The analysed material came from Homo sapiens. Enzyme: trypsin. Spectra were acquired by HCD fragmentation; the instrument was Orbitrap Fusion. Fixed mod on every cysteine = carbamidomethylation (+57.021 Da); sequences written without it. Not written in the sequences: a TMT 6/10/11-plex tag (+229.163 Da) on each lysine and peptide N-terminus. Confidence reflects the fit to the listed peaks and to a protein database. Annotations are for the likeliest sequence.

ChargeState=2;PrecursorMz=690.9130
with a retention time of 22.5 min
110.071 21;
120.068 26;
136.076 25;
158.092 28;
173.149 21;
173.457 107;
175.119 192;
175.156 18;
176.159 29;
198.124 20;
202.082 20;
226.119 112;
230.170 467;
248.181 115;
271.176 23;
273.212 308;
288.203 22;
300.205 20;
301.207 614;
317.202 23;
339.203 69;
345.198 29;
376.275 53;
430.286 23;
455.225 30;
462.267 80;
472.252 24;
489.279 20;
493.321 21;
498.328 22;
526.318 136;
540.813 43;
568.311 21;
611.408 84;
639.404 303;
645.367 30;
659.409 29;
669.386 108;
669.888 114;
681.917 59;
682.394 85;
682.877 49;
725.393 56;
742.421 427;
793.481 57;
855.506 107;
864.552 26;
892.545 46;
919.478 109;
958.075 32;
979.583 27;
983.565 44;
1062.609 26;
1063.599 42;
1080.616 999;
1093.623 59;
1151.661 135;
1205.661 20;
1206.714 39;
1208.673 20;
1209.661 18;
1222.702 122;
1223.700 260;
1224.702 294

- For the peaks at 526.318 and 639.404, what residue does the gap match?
  The gap comes to 113.086. The residue that fits is leucine or isoleucine (L/I), residue mass 113.084.

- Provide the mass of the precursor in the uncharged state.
  1379.811 Da, obtained as 2 × (m/z − 1.00728).

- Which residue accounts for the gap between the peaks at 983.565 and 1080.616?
  The peaks are 97.051 apart, matching proline (P) with residue mass 97.053.

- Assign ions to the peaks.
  {"175.119": "y1", "288.203": "y2", "489.279": "y4", "645.367": "y6", "742.421": "y7", "855.506": "y8", "983.565": "y9", "1080.616": "y10", "540.813": "y10++", "301.207": "b1", "526.318": "b3", "639.404": "b4", "793.481": "b6", "892.545": "b7", "979.583": "b8", "1093.623": "b9", "1206.714": "b10", "158.092": "y1-NH3", "271.176": "y2-NH3", "472.252": "y4-NH3", "725.393": "y7-NH3", "1062.609": "y10-H2O", "1063.599": "y10-NH3", "273.212": "a1", "498.328": "a3", "611.408": "a4", "864.552": "a7", "682.394": "p-NH3++", "198.124": "internal-PQ-CO", "202.082": "internal-SN", "226.119": "internal-PQ", "339.203": "internal-PQL", "455.225": "internal-PGVSN", "568.311": "internal-PGVSNI", "230.170": "cleaved tag"}

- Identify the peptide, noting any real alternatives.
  {"APQLPGVSNIR": "99%"}

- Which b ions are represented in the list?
  b1, b3, b4, b6, b7, b8, b9 and b10.